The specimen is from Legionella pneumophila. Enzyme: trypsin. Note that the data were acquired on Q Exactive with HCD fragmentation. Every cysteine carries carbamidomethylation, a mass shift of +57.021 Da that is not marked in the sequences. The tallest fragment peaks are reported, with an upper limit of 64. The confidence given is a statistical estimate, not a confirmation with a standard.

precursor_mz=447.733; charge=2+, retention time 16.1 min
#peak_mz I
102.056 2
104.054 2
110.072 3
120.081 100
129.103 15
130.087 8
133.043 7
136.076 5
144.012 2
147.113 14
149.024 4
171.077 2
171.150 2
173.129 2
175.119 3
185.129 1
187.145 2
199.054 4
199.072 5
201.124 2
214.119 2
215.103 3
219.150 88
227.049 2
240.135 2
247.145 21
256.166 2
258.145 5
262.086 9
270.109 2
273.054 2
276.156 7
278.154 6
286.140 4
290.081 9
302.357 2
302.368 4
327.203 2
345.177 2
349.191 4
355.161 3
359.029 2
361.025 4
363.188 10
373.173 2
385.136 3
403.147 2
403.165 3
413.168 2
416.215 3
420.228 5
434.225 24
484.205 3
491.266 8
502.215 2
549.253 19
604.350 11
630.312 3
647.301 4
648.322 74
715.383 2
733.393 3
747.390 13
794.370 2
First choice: FVVDASEK
Reliability: 0.99
Modifications: none; Molecular formula: C40H63N9O14; Matched intensity: 74%; From protein: Large ribosomal subunit protein uL13 (rplM, Q5ZS12); Position in protein: 16-23
Peak assignments: E immonium 102.056 | F immonium 120.081 | y1-H2O 129.103 | y1-NH3 130.087 | y1 147.113 | internal VD 215.103 | a2 219.150 | b2 247.145 | y2-H2O 258.145 | y2 276.156 | internal VDA 286.140 | y3-H2O 345.177 | y3 363.188 | internal VDAS 373.173 | internal DASE 403.147 | y4-H2O 416.215 | y4 434.225 | y5 549.253 | y6-H2O 630.312 | y6 648.322 | y7 747.390